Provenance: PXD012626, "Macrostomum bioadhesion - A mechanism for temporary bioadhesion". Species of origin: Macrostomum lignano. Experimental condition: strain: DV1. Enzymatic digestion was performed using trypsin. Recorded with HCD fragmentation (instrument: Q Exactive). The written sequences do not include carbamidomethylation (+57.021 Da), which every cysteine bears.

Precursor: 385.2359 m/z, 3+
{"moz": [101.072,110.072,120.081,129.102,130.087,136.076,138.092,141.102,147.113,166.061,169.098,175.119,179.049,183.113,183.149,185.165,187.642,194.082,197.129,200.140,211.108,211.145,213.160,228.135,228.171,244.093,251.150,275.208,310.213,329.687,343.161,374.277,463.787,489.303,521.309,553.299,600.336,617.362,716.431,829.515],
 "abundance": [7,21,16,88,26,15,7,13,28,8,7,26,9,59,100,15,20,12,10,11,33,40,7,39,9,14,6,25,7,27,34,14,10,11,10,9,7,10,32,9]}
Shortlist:
  LNPIVQDVKK (confident, 99%)
PTMs: none
Theoretical neutral mass: 1152.6867 Da
Matched intensity: 49%
Cleavages seen: 8 of 9
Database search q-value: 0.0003
Order not shown by the fragments: L1-N2
Labelled peaks:
129.102,y1-H2O+
228.135,b2+
343.161,int. VQD
211.108,b2-NH3+
716.431,y6+
147.113,y1+
130.087,y1-NH3+
275.208,y2+
187.642,y3++
374.277,y3+
489.303,y4+
200.140,a2+
617.362,y5+
463.787,y8++
829.515,y7+
553.299,int. PIVQD
101.072,Q immonium
310.213,int. PIV
600.336,y5-NH3+